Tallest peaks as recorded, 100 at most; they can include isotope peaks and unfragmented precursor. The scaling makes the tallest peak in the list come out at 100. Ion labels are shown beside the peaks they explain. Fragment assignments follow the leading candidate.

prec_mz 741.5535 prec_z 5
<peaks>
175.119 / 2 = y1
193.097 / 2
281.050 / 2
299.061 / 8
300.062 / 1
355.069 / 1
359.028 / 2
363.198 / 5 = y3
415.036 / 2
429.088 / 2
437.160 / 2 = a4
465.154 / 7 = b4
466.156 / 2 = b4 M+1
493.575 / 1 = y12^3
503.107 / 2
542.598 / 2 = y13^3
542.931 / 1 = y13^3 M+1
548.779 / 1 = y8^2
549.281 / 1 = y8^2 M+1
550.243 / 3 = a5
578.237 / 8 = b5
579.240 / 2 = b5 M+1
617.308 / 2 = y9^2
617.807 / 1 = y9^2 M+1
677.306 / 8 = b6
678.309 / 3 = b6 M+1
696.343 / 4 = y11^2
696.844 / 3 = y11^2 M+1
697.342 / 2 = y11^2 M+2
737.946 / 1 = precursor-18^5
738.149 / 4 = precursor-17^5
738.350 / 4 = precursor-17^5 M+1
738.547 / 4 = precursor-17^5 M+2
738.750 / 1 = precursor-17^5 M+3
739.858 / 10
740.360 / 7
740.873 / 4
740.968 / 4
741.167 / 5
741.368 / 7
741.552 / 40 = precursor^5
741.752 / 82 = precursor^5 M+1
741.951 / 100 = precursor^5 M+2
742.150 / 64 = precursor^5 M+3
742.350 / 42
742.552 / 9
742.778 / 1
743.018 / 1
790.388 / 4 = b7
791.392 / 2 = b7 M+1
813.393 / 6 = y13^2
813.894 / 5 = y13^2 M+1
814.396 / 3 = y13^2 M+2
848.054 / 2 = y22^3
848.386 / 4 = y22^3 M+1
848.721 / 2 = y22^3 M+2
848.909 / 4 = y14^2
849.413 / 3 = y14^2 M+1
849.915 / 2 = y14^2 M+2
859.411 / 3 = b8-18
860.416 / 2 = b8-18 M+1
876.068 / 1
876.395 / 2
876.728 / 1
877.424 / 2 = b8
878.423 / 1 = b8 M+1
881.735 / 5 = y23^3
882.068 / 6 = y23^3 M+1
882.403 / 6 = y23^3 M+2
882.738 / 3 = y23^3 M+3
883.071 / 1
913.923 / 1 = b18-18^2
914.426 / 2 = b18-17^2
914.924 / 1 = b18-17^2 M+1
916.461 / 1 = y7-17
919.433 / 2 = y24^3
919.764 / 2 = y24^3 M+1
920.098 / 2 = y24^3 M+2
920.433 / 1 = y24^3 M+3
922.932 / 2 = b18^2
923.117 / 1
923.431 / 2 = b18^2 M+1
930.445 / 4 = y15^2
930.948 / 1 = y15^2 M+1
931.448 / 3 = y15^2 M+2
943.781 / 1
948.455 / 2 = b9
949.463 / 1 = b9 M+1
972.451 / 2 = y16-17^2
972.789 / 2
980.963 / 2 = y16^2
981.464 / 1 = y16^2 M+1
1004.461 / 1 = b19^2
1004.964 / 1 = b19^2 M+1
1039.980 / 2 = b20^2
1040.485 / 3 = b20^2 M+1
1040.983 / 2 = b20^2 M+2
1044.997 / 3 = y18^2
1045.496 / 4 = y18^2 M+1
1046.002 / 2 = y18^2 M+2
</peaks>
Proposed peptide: C(pyrocam)SPHLVLSALTSDNHGATYAFSGTHYWRLDTSR
Confidence: more likely than not
Neutral mass: 3702.731 Da

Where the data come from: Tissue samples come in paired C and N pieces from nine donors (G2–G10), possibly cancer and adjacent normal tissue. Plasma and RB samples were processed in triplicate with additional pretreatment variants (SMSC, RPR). The sample: material: plasma. The sample was digested using trypsin. Fragmentation was done with HCD.